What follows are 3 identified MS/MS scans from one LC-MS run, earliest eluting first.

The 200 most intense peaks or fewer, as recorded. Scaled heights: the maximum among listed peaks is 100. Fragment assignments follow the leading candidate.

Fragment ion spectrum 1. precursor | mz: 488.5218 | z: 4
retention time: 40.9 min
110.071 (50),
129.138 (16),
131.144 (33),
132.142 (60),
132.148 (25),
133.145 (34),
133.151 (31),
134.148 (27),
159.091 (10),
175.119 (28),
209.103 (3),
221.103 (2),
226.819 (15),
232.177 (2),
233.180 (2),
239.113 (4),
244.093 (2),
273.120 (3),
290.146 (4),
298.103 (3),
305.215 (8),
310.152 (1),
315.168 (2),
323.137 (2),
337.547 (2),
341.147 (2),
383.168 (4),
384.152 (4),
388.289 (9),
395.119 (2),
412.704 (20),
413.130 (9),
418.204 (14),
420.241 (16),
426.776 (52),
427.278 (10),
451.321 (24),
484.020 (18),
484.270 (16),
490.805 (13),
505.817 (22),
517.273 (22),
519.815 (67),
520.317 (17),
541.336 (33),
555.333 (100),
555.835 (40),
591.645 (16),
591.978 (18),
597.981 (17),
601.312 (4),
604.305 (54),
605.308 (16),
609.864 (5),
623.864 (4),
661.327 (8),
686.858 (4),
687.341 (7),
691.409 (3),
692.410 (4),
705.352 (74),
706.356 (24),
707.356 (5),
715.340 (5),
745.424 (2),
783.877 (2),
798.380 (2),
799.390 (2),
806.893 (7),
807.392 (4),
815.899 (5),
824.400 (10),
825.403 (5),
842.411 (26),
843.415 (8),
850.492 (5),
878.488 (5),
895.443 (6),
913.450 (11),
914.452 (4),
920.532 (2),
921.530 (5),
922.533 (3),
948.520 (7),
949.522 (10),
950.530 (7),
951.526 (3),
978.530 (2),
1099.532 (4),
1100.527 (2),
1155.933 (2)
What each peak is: [(175.119, "y1 +R"), (290.146, "y2 +D"), (418.204, "y3 +Q"), (517.273, "y4 +V"), (604.305, "y5 +S"), (705.352, "y6 +T"), (842.411, "y7 +H"), (913.450, "y8 +A"), (1099.532, "y9 +W"), (420.241, "b1 +[TMTpro]-D"), (426.776, "b2(2+) +K[TMTpro]"), (519.815, "b3(2+) +W"), (555.333, "b4(2+) +A"), (623.864, "b5(2+) +H"), (273.120, "y2-17"), (687.341, "y6-18"), (824.400, "y7-18"), (412.704, "y7-18(2+)"), (895.443, "y8-18"), (484.020, "p-18(4+)"), (484.270, "p-17(4+)"), (209.103, "internal AH"), (221.103, "internal HT-18"), (239.113, "internal HT"), (244.093, "internal QD"), (310.152, "internal AHT"), (315.168, "internal SVQ"), (110.071, "H immonium"), (159.091, "W immonium"), (305.215, "whole tag"), (129.138, "reporter ion"), (131.144, "reporter ion"), (132.142, "reporter ion"), (132.148, "reporter ion"), (133.145, "reporter ion"), (133.151, "reporter ion"), (134.148, "reporter ion"), (427.278, "b2(2+)+i"), (520.317, "b3(2+)+i"), (555.835, "b4(2+)+i"), (605.308, "y5+i"), (706.356, "y6+i"), (707.356, "y6+2i"), (825.403, "y7-18+i"), (843.415, "y7+i"), (914.452, "y8+i"), (1100.527, "y9+i")]
What it could be: {"[TMTpro]-DK[TMTpro]WAHTSVQDR": 0.99}
PTMs: a TMTpro tag on the N-terminus and a TMTpro tag on K2

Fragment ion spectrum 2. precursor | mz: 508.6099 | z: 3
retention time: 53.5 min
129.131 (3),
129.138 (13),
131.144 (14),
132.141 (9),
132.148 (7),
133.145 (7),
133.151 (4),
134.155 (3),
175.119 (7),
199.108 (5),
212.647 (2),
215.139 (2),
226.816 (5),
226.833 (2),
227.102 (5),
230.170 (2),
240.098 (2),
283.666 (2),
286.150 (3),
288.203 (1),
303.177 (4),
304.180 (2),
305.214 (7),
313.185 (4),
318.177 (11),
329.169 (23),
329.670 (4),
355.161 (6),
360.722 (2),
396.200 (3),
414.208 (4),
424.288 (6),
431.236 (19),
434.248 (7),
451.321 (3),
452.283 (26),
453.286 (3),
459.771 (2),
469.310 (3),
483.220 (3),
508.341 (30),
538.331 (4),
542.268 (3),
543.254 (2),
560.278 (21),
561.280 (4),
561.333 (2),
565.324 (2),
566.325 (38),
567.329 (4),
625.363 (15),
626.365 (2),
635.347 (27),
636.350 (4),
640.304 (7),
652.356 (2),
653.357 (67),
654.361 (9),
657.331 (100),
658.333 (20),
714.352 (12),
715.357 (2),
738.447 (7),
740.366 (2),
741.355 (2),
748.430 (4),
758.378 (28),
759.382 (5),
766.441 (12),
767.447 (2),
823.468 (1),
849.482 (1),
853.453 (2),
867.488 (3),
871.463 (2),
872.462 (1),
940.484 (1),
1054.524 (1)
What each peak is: [(175.119, "y1 +R"), (303.177, "y2 +Q"), (431.236, "y3 +Q"), (560.278, "y4 +E"), (657.331, "y5 +P"), (329.169, "y5(2+)"), (758.378, "y6 +T"), (871.463, "y7 +L"), (452.283, "b1 +[TMTpro]-F"), (566.325, "b2 +N"), (653.357, "b3 +S"), (766.441, "b4 +L"), (867.488, "b5 +T"), (286.150, "y2-17"), (414.208, "y3-17"), (542.268, "y4-18"), (543.254, "y4-17"), (640.304, "y5-17"), (740.366, "y6-18"), (741.355, "y6-17"), (853.453, "y7-18"), (940.484, "y8-18"), (1054.524, "y9-18"), (635.347, "b3-18"), (748.430, "b4-18"), (849.482, "b5-18"), (424.288, "a1"), (538.331, "a2"), (625.363, "a3"), (738.447, "a4"), (199.108, "internal TP"), (215.139, "internal LT"), (227.102, "internal PE"), (355.161, "internal PEQ"), (483.220, "internal PEQQ"), (305.214, "whole tag"), (129.131, "reporter ion"), (129.138, "reporter ion"), (131.144, "reporter ion"), (132.141, "reporter ion"), (132.148, "reporter ion"), (133.145, "reporter ion"), (133.151, "reporter ion"), (134.155, "reporter ion"), (329.670, "y5(2+)+i"), (453.286, "b1+i"), (561.280, "y4+i"), (567.329, "b2+i"), (626.365, "a3+i"), (636.350, "b3-18+i"), (654.361, "b3+i"), (658.333, "y5+i"), (759.382, "y6+i"), (767.447, "b4+i"), (872.462, "y7+i")]
What it could be: {"[TMTpro]-FNSLTPEQQR": 0.99}
PTMs: a TMTpro tag on the N-terminus

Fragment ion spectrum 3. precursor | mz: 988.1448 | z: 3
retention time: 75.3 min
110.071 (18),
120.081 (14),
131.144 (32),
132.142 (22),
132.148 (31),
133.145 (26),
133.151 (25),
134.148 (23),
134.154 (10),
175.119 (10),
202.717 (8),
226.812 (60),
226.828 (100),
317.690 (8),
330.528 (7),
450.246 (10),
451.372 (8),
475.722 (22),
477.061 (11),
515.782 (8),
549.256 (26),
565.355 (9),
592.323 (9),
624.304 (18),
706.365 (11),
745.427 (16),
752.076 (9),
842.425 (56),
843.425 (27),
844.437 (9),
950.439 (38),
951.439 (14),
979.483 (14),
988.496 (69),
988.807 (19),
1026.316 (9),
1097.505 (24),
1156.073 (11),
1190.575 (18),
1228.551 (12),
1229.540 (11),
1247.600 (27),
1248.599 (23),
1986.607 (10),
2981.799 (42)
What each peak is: [(175.119, "y1 +R"), (450.246, "y4 +GAF"), (842.425, "y8"), (979.483, "y9 +H"), (1190.575, "y11 +PN"), (1247.600, "y12 +G"), (624.304, "y12(2+)"), (592.323, "b3 +[TMTpro]-GTE"), (706.365, "b4 +N"), (950.439, "b6 +ED"), (1097.505, "b7 +F"), (1228.551, "b8 +M"), (110.071, "H immonium"), (120.081, "F immonium"), (131.144, "reporter ion"), (132.142, "reporter ion"), (132.148, "reporter ion"), (133.145, "reporter ion"), (133.151, "reporter ion"), (134.148, "reporter ion"), (134.154, "reporter ion"), (843.425, "y8+i"), (951.439, "b6+i"), (1248.599, "y12+i")]
What it could be: {"[TMTpro]-GTENEDFMFLNLGPNHPSAHGAFR": 0.90}
PTMs: a TMTpro tag on the N-terminus

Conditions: Digest: trypsin. The instrument was Orbitrap Fusion Lumos.